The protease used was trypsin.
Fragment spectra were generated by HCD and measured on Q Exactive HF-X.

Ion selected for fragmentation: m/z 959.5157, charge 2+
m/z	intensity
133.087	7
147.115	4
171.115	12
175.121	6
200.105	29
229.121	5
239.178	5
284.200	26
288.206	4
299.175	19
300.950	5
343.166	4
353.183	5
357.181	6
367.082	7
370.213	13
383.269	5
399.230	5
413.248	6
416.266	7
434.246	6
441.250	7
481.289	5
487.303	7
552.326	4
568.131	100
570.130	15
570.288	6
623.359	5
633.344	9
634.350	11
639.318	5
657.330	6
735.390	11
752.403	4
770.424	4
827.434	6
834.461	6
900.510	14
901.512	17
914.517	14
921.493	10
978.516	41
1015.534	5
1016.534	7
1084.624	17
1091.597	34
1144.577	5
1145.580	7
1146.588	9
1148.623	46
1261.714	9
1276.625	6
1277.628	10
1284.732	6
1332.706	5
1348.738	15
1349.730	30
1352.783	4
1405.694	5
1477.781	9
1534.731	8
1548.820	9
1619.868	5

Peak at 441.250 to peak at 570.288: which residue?
They sit 129.038 apart, and that matches glutamate (E) (residue mass 129.043).

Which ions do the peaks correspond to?
y1+ 175.12
y2+ 288.21
y4+ 416.27
y5+ 487.30
y7+ 735.39
y8+ 834.46
y9+ 921.49
y10+ 978.52
y11+ 1091.60
y12+ 1148.62
y13+ 1261.71
y14+ 1348.74
y15+ 1477.78
y16+ 1548.82
y17+ 1619.87
b2+ 200.11
b3+ 299.18
b4+ 370.21
b5+ 441.25
b6+ 570.29
b7+ 657.33
b9+ 827.43
y10-CH4SO+ 914.52
y12-CH4SO+ 1084.62
b4-NH3+ 353.18
b7-H2O+ 639.32
b8-H2O+ 752.40

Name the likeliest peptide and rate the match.
AQVAAESLGLGSVTM(+15.99)AGALR
Confidence in the match: very high, 99%
Competing matches: none close
Probably co-isolated: VAIVEQMEDPAVAQGMVK, 2+, precursor 958.00. Ions: y1+ 147.12, b2+ 171.12, b3+ 284.20, b4+ 383.27, y4+ 434.25, y6+ 633.34, y9+ 900.51, y10+ 1015.53, y11+ 1144.58